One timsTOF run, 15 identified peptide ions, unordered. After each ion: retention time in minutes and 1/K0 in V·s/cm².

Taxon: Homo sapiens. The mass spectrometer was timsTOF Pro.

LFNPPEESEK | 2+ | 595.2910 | 35.5 min | 0.903
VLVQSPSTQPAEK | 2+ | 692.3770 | 31.5 min | 0.988
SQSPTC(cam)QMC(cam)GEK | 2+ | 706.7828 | 19.5 min | 0.956
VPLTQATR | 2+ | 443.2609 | 21.9 min | 0.817
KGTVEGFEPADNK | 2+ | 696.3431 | 25.3 min | 0.967
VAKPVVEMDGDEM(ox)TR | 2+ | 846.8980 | 31.5 min | 1.074
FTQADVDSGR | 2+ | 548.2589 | 24.8 min | 0.884
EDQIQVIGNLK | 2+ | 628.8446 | 52.7 min | 0.932
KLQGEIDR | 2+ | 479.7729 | 14.3 min | 0.839
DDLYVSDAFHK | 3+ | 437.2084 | 46.5 min | 0.774
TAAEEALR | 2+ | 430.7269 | 19.6 min | 0.811
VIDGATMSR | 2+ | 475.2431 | 24.7 min | 0.833
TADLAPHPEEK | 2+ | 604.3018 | 21.2 min | 0.926
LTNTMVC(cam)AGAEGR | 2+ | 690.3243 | 32.5 min | 0.962
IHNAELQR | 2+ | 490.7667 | 11.3 min | 0.838